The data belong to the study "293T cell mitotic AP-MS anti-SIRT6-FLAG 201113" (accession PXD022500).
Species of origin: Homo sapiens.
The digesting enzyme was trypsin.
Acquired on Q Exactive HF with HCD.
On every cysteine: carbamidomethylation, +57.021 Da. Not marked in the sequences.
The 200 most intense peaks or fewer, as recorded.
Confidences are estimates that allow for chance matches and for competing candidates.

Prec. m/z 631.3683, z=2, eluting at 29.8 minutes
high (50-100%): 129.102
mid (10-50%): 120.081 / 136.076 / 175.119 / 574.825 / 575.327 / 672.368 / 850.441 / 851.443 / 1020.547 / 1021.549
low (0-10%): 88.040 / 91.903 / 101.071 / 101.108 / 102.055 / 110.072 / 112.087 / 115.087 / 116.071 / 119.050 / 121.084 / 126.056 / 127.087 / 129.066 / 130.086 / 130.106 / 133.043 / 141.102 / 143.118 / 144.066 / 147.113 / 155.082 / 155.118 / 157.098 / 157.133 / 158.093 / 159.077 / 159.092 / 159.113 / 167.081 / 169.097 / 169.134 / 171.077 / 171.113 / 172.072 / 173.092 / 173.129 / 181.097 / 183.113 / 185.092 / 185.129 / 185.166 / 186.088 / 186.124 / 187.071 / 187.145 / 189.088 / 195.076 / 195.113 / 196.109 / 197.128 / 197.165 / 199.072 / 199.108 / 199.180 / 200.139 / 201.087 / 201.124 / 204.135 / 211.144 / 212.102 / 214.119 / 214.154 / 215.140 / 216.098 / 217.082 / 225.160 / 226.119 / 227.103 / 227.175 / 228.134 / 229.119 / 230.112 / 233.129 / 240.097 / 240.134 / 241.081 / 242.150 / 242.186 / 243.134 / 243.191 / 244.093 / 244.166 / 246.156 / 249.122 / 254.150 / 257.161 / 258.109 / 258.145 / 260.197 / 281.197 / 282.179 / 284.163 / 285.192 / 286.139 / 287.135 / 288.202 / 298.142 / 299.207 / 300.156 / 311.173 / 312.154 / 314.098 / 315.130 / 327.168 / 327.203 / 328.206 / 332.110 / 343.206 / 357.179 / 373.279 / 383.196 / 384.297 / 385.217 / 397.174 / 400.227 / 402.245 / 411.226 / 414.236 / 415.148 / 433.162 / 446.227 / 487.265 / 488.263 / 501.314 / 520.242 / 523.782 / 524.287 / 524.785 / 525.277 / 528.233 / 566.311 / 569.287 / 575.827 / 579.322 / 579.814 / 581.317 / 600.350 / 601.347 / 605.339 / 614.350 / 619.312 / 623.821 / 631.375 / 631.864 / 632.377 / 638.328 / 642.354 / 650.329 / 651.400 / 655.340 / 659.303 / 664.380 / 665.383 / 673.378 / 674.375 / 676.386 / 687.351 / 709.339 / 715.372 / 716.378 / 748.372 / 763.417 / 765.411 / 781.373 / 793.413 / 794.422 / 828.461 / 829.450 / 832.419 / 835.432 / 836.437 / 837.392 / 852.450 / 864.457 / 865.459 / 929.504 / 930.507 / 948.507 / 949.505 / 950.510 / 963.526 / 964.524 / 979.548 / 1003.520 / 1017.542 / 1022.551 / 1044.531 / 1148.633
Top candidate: LKGIGEYVNIR
How sure: 99%
Other contenders: -
PTMs: none; Explained intensity: 39%; Protein's organism: Homo sapiens; Precursor neutral mass: 1260.722 Da; Residues the ladder does not order: none
Peaks accounted for: imm. K = 101.108 | imm. E = 102.055 | imm. R-NH3 = 112.087 | imm. Y = 136.076 | y1-NH3 = 158.093 | y1 = 175.119 | b2-NH3 = 225.160 | internal-GIG = 228.134 | b2 = 242.186 | b2 iso1 = 243.191 | b3-H2O = 281.197 | b3-NH3 = 282.179 | y2 = 288.202 | b3 = 299.207 | internal-IGE = 300.156 | internal-VNI = 327.203 | internal-VNI iso1 = 328.206 | internal-GIGE = 357.179 | y3-NH3 = 385.217 | y3 = 402.245 | y4 = 501.314 | y10-NH3++ = 566.311 | y10++ = 574.825 | y10++ iso1 = 575.327 | y10++ iso2 = 575.827 | y5 = 664.380 | y5 iso1 = 665.383 | y6 = 793.413 | y6 iso1 = 794.422 | y7 = 850.441 | y7 iso1 = 851.443 | y7 iso2 = 852.450 | y8 = 963.526 | y8 iso1 = 964.524 | y9-NH3 = 1003.520 | y9 = 1020.547 | y9 iso1 = 1021.549 | y9 iso2 = 1022.551 | y10 = 1148.633